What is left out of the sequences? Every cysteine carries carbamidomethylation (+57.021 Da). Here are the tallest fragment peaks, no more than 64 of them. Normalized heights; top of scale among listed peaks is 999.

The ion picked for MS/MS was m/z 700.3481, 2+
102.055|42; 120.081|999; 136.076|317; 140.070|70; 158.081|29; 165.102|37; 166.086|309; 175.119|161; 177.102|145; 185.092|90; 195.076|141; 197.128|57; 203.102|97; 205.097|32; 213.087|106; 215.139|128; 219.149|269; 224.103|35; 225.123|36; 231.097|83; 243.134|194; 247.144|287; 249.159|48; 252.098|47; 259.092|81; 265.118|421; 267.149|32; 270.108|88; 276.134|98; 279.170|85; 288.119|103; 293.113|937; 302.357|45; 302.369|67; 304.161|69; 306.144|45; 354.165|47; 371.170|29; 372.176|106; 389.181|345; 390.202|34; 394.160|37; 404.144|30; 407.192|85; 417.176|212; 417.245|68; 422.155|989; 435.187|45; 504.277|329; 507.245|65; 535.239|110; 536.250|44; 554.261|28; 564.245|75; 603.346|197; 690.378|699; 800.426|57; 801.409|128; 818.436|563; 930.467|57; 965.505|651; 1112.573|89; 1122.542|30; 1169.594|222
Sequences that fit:
* ETGFFQSVSLER: 99%
Modifications: none
Calculated monoisotopic mass: 1398.6779 Da
Error: +2.6 ppm
Backbone bonds with an ion: 10 of 11
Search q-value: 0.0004
Cleavage: one end was not made by the enzyme
Order taken from the database: E1-T2
What each peak is:
175.119,y1
304.161,y2
417.245,y3
504.277,y4
603.346,y5
690.378,y6
818.436,y7
965.505,y8
1112.573,y9
1169.594,y10
231.097,b2
288.119,b3
435.187,b4
800.426,y7-H2O
801.409,y7-NH3
213.087,b2-H2O
270.108,b3-H2O
417.176,b4-H2O
564.245,b5-H2O
102.055,a1
203.102,a2
407.192,a4
177.102,internal-GF-CO
205.097,internal-GF
215.139,internal-LE-CO
225.123,internal-LE-H2O
243.134,internal-LE
276.134,internal-FQ
306.144,internal-TGF
120.081,imm(F)

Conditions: Sample: Legionella pneumophila. Proteolytic enzyme: trypsin. The fragmentation method was HCD, and the measurements were made on Q Exactive.